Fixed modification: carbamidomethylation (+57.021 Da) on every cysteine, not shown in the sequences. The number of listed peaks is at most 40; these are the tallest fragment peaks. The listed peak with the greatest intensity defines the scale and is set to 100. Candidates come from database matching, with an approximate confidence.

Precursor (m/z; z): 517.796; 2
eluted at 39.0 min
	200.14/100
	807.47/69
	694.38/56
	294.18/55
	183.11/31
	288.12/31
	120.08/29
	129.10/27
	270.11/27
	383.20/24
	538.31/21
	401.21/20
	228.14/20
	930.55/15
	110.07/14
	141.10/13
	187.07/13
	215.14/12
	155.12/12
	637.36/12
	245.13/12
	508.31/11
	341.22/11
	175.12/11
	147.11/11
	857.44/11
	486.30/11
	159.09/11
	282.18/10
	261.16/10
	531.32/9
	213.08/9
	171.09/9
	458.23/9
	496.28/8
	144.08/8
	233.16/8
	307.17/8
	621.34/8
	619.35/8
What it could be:
* NLLGETIFK, probability 0.99
Theoretical neutral mass: 1033.5808 Da; Backbone bonds with an ion: 6 of 8; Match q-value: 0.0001; Source protein: A-kinase anchoring protein 3 (AKAP3, G1SGI7); Protein's organism: Oryctolagus cuniculus; Residues the ladder does not order: N1-L2, T6-I7
Marked peaks: 120.08 = Imm-F, 129.10 = y1-18, 147.11 = y1, 187.07 = int GE, 200.14 = a2, 215.14 = int TI, 228.14 = b2, 270.11 = int GET-18, 288.12 = int GET, 294.18 = y2, 341.22 = b3, 508.31 = y4, 619.35 = y5-18, 637.36 = y5, 694.38 = y6, 807.47 = y7

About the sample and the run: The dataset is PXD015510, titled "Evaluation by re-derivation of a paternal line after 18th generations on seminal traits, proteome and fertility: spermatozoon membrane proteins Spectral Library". Species: Oryctolagus cuniculus cuniculus. The sample: strain: paternal line R; material: spermatozoa. The protein sample was treated with trypsin for digestion. MS used: TripleTOF 5600.